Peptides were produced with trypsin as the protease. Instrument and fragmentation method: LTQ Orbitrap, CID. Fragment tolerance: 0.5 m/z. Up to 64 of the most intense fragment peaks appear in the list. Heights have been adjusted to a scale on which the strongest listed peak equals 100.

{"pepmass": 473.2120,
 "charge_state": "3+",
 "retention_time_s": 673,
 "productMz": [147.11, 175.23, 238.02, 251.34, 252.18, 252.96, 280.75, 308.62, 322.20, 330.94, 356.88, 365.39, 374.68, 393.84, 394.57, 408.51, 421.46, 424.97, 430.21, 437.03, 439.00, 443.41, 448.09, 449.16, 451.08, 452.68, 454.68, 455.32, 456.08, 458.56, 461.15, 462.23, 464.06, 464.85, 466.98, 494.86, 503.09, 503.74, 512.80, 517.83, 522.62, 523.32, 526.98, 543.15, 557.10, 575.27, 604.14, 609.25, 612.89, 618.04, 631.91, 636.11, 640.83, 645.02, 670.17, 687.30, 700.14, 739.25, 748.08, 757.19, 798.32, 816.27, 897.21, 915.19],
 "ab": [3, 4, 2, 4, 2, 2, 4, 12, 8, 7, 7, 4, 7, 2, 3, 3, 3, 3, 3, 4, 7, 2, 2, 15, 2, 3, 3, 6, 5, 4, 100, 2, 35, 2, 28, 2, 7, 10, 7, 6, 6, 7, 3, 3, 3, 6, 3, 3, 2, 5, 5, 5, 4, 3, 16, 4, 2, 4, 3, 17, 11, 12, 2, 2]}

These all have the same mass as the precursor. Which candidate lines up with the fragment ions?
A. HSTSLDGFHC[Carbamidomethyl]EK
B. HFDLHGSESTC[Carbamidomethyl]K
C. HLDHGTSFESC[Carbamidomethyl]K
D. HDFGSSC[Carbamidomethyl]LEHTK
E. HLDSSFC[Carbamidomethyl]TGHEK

C.

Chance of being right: 0.99
Assigned peaks: y6 (757.19) | y5 (670.17) | y8-H2O++ (449.16) | b9-H2O++ (503.74) | b6-H2O++ (322.20) | b4 (503.09) | y11++ (640.83) | y1 (147.11) | y8 (915.19)